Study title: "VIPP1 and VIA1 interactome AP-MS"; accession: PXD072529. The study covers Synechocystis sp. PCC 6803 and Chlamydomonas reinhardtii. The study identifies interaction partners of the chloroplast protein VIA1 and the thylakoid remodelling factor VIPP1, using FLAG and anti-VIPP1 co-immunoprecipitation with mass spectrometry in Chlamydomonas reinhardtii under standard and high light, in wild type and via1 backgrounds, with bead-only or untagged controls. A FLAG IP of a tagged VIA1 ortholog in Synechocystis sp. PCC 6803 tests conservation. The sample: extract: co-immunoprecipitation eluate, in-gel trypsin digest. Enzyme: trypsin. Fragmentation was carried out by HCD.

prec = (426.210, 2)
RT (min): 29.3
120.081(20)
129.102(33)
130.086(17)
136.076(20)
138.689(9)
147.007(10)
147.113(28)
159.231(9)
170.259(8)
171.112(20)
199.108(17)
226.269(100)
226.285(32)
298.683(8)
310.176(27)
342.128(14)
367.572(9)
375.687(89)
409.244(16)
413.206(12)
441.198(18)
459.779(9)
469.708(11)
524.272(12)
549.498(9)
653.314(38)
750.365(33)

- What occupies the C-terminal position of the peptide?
  Residue: lysine (K).

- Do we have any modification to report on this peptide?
  No.

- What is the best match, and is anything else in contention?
  - TPEDVYK: 99%

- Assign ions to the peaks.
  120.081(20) n/a
129.102(33) y1-H2O
130.086(17) y1-NH3
136.076(20) Imm-Y
138.689(9) n/a
147.007(10) n/a
147.113(28) y1
159.231(9) n/a
170.259(8) n/a
171.112(20) a2
199.108(17) b2
226.269(100) n/a
226.285(32) n/a
298.683(8) n/a
310.176(27) y2
342.128(14) int. PED
367.572(9) n/a
375.687(89) y6++
409.244(16) y3
413.206(12) n/a
441.198(18) int. PEDV
459.779(9) n/a
469.708(11) n/a
524.272(12) y4
549.498(9) n/a
653.314(38) y5
750.365(33) y6

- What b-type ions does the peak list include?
  b2.

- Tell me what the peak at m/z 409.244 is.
  m/z 409.244 represents y3, namely the last 3 residues (VYK), charge 1+.

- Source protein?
  26S proteasome non-ATPase regulatory subunit 2 homolog (CHLRE_16g676197v5, A0A2K3CVU3, Chlamydomonas reinhardtii), residues 339 to 345.